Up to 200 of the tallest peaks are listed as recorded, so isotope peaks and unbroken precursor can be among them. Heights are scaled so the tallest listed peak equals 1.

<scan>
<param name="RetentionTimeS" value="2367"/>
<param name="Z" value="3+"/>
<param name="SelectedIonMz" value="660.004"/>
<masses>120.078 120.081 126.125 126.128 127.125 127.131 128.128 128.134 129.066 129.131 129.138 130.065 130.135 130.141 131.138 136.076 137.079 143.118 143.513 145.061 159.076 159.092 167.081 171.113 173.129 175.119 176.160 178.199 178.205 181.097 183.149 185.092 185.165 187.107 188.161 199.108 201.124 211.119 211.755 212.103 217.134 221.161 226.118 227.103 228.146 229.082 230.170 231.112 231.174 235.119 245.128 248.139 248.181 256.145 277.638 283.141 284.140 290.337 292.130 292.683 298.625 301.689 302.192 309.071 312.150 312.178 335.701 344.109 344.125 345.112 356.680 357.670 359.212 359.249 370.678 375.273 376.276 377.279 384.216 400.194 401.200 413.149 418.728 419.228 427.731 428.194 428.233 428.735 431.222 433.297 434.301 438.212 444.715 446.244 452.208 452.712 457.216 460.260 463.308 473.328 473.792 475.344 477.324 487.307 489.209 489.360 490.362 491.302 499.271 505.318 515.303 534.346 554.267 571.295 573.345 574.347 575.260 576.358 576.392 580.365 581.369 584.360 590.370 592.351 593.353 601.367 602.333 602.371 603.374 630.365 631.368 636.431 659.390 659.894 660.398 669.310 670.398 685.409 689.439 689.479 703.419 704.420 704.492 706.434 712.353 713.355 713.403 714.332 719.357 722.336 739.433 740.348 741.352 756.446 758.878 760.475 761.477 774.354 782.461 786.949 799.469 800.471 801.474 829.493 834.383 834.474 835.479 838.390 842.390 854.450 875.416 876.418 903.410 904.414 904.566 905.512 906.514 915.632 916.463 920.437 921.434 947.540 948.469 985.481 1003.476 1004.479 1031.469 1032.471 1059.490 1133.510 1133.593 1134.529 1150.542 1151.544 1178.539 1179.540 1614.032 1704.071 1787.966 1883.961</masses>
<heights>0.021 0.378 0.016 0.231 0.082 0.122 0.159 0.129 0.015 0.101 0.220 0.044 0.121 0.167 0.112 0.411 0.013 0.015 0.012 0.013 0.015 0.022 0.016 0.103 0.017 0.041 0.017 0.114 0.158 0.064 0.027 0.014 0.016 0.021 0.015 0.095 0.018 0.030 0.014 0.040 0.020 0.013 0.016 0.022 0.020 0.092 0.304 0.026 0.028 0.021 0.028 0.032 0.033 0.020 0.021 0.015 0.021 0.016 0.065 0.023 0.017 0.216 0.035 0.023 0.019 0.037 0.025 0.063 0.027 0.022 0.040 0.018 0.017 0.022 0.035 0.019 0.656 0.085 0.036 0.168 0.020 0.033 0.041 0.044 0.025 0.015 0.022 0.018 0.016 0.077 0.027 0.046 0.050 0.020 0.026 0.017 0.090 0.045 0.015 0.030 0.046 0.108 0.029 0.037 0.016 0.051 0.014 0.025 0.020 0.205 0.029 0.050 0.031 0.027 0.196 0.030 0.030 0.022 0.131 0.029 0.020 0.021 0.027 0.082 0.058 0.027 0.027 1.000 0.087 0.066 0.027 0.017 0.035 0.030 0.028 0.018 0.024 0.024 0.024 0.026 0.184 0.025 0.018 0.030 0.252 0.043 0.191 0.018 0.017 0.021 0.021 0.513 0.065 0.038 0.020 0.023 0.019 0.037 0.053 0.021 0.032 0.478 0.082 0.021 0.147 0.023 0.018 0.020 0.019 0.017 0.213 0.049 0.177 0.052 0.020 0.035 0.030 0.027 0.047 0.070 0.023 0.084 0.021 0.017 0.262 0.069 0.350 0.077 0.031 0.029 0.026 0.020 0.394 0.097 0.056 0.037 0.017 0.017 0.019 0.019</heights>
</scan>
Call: ARGDGPWYQFPTPEK[TMT6plex]
Estimated confidence: 0.99
Modifications: a TMT 6/10/11-plex tag on K15
Theoretical neutral mass: 1976.9948 Da
Share of listed intensity explained: 69%
Cleavages seen: 12 of 14
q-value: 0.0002
Organism: Mus musculus
Observed mass: 1976.990 Da
Stretches of unproven order: A1-R2, G3-D4
Matched peaks:
  376.276 y1
  505.318 y2
  602.371 y3
  301.689 y3^2+
  703.419 y4
  800.471 y5
  947.540 y6
  228.146 b2
  400.194 b4
  457.216 b5
  554.267 b6
  277.638 b6^2+
  740.348 b7
  370.678 b7^2+
  903.410 b8
  452.208 b8^2+
  1031.469 b9
  1178.539 b10
  359.249 y1-NH3
  487.307 y2-H2O
  584.360 y3-H2O
  292.683 y3-H2O^2+
  685.409 y4-H2O
  782.461 y5-H2O
  211.119 b2-NH3
  722.336 b7-H2O
  712.353 a7
  875.416 a8
  1003.476 a9
  1150.542 a10
  171.113 internal-PT-CO
  181.097 internal-PT-H2O
  199.108 internal-PT
  217.134 internal-FP-CO
  227.103 internal-PE
  245.128 internal-FP
  256.145 internal-PW-CO
  284.140 internal-PW
  292.130 internal-YQ
  575.260 internal-PWYQ
  120.081 imm. F
  136.076 imm. Y
  159.092 imm. W
  230.170 whole tag
  126.125 tag reporter
  126.128 tag reporter
  127.125 tag reporter
  127.131 tag reporter
  128.128 tag reporter
  128.134 tag reporter
  129.131 tag reporter
  129.138 tag reporter
  130.135 tag reporter
  130.141 tag reporter
  131.138 tag reporter
  137.079 imm. Y 13C
  231.174 whole tag 13C
  302.192 y3^2+ 13C
  377.279 y1 13C
  401.200 b4 13C
  452.712 b8^2+ 13C
  603.374 y3 13C
  704.420 y4 13C
  713.355 a7 13C
  741.352 b7 13C
  801.474 y5 13C
  876.418 a8 13C
  904.414 b8 13C
  1004.479 a9 13C
  1032.471 b9 13C
  1151.544 a10 13C
  1179.540 b10 13C

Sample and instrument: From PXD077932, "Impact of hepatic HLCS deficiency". The biological source of the sample is Mus musculus. Conditions of this sample: run type: fraction series; material: liver; genotype: Hlcs floxed; time: 24 h fasted; tmt mix: eGFP-injected control and iCre-injected Hlcs liver knockout; fraction: 1. Proteolytic enzyme: trypsin. Measured on Orbitrap Fusion Lumos (HCD).